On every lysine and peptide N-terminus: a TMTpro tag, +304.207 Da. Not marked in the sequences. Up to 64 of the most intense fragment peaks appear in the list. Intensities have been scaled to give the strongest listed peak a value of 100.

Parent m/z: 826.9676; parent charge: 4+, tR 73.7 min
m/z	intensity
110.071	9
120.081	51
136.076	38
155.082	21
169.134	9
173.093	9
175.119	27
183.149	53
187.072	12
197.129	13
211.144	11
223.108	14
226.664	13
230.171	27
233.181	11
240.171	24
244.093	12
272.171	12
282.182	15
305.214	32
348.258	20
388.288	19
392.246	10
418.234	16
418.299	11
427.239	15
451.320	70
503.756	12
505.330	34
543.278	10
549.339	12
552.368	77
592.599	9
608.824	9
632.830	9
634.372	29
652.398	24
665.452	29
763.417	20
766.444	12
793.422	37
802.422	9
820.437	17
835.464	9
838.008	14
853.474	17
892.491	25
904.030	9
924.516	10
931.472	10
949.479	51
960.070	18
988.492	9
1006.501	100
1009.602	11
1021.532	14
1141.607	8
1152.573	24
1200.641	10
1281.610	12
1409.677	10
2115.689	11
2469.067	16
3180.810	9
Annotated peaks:
y1 +K 451.320
y2 +T 552.368
y3 +I 665.452
y12^2 838.008
y14^2 +IM 960.070
y15^2 +V 1009.602
b1 +S 392.246
b2 +L 505.330
b3 +E 634.372
b4 +E 763.417
b5 +G 820.437
b6 +E 949.479
b7 +G 1006.501
b5-H2O 802.422
b6-H2O 931.472
b7-H2O 988.492
int. GEG 244.093
int. PIA 282.182
cleaved tag 305.214
Interpretation: SLEEGEGPIAVIMTPTRELALQITK
Assignment confidence: 0.99
Chemical formula: C134[13C]14H252N32[15N]4O45S
Monoisotopic mass: 3303.8609 Da
Precursor error: -5.9 ppm
Protein match: Probable ATP-dependent RNA helicase DDX46 (DDX46, Q7L014)
Observed mass: 3303.841 Da
Stretches of unproven order: P8-A10, I12-M13, T14-Q22

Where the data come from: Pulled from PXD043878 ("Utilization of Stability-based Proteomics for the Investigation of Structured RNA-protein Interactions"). Organism of origin: Homo sapiens. LNCaP nuclear lysates treated with RNA ligands; SPROX, TPP or triple helix pulldown; iFASP digestion, TMT 16-plex labelling, offline C18 cleanup; LC-MS/MS on Orbitrap Exploris 480. Conditions of this sample: strain: LNCaP; material: nuclear lysate. Protease: trypsin. The measurements used Orbitrap Exploris 480 as the mass spectrometer and HCD for fragmentation.